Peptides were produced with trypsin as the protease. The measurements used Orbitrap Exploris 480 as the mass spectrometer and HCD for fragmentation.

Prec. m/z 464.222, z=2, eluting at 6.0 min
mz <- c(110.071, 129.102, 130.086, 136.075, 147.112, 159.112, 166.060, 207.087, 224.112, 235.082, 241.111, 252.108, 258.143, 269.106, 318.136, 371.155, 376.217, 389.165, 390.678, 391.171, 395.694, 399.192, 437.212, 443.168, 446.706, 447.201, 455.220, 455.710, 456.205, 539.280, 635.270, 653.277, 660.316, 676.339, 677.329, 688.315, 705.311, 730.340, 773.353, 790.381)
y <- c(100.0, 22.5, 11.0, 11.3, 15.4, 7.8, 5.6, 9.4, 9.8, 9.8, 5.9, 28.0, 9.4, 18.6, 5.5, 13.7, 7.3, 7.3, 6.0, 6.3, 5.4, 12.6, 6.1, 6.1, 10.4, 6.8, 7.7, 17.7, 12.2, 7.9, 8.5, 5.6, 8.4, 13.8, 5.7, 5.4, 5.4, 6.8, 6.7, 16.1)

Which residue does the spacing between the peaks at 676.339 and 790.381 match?
The match is asparagine (N): gap 114.042, residue mass 114.043.

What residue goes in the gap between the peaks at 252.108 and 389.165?
That is a gap of 137.057, so it matches histidine (H) (residue mass 137.059).

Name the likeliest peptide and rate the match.
HNHYTQK
Estimated confidence: 0.99
Close rivals: none in contention

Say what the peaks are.
H immonium 110.071, y(1)-H2O 129.102, y(1)-NH3 130.086, Y immonium 136.075, y(1) 147.112, a(2) 224.112, b(2)-NH3 235.082, b(2) 252.108, y(2)-NH3 258.143, b(5)-H2O 2+ 318.136, b(3)-H2O 371.155, y(3) 376.217, b(3) 389.165, b(6) 2+ 391.171, y(6) 2+ 395.694, prec-H2O 2+ 455.220, prec-NH3 2+ 455.710, y(4) 539.280, b(5)-H2O 635.270, b(5) 653.277, y(5) 676.339, y(6)-NH3 773.353, y(6) 790.381

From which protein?
Immunoglobulin gamma-1 heavy chain (P0DOX5), residues 435 to 441 (other genes whose proteins hold it: 3).

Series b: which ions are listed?
b2, b3, b5 and b6.

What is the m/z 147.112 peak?
The signal at m/z 147.112 is annotated y(1): the last residue (K), charge 1+.

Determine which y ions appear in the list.
y1, y3, y4, y5 and y6.